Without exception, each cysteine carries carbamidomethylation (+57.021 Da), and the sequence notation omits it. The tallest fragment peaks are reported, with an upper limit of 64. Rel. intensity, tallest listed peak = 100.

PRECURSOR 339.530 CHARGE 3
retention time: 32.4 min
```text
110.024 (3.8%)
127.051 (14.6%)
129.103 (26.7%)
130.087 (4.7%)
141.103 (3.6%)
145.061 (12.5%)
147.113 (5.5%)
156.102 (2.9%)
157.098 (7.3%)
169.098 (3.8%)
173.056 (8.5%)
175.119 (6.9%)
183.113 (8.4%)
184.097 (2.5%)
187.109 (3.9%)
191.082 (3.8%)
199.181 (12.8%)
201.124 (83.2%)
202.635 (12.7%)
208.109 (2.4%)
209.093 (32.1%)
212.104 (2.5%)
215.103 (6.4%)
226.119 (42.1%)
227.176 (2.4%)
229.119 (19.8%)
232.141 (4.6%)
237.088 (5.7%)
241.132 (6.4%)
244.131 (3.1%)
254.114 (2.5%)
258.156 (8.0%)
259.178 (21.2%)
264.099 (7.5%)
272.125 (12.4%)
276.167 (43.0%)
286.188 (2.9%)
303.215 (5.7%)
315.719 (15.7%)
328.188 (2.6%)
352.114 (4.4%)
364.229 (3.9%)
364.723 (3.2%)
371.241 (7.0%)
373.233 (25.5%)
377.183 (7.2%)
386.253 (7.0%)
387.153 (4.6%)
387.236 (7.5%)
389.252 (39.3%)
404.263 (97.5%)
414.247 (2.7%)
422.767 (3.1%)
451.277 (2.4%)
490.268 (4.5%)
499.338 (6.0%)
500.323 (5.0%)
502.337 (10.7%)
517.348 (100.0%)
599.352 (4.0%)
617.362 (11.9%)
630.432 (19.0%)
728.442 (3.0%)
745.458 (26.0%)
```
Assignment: DGVDLITRK - 99%
Share of listed intensity explained: 68%
Bonds covered: 8 of 8
Source protein: Lebercilin (LCA5, Q86VQ0)
Organism: Homo sapiens
Measured neutral mass: 1015.568 Da
What each peak is: 129.103 y1-H2O; 130.087 y1-NH3; 145.061 a2; 147.113 y1; 157.098 GV internal; 173.056 b2; 187.109 VD-CO internal; 199.181 LI-CO internal; 201.124 DL-CO internal; 202.635 y3++; 215.103 VD internal; 227.176 LI internal; 229.119 DL internal; 244.131 a3; 254.114 b3-H2O; 258.156 TR internal; 259.178 y4++; 272.125 b3; 286.188 y2-NH3; 303.215 y2; 315.719 y5++; 328.188 VDL internal; 364.229 y6-H2O++; 364.723 y6-NH3++; 371.241 ITR internal; 373.233 y6++; 386.253 y3-H2O; 387.153 b4; 387.236 y3-NH3; 404.263 y3; 422.767 y7++; 451.277 y8++; 499.338 y4-H2O; 500.323 y4-NH3; 517.348 y4; 630.432 y5; 745.458 y6

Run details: Taxonomy: Homo sapiens. Digest: trypsin. Ion dissociation was performed by HCD.